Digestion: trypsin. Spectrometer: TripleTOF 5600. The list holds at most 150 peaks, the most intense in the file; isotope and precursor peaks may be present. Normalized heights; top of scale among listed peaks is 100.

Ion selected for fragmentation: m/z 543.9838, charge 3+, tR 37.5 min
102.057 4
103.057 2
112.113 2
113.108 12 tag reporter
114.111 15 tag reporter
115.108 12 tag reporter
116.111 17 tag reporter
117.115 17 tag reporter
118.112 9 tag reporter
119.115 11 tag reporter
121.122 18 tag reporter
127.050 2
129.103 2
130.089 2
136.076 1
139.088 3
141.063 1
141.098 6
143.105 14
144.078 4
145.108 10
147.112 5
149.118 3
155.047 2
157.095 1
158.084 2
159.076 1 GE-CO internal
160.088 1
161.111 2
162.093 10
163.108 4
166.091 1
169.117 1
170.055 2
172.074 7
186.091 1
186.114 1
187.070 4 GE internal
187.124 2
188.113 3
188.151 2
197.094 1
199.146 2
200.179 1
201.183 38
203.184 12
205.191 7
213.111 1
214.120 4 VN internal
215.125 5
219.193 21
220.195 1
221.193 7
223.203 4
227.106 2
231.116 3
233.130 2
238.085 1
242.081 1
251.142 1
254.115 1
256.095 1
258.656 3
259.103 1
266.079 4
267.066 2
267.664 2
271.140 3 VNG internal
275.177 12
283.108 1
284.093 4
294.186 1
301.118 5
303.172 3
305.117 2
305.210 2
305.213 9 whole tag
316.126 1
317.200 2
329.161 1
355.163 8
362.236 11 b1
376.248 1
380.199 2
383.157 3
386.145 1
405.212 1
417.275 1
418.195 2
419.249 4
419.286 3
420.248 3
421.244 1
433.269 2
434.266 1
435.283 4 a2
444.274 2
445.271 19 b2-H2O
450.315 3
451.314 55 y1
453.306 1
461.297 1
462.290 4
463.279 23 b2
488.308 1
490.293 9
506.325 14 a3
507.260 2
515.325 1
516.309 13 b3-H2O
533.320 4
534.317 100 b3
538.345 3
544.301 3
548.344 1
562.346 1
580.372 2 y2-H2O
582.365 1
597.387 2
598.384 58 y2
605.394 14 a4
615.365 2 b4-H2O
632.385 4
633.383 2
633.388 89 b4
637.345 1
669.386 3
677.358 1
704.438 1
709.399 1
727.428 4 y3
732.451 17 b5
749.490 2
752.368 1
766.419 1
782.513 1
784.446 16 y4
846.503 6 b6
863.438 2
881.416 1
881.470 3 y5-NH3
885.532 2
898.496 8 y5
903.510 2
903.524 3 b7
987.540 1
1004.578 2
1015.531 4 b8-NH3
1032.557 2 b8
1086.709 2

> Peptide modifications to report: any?
Yes. Present: an iTRAQ 8-plex tag on the N-terminus and an iTRAQ 8-plex tag on K10.

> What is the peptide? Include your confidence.
(itraq8)-GTAVVNGEFK(itraq8) (99%)

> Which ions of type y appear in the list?
y1, y2, y3, y4 and y5.

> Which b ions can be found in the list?
b1, b2, b3, b4, b5, b6, b7 and b8.

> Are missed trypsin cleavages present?
No, none.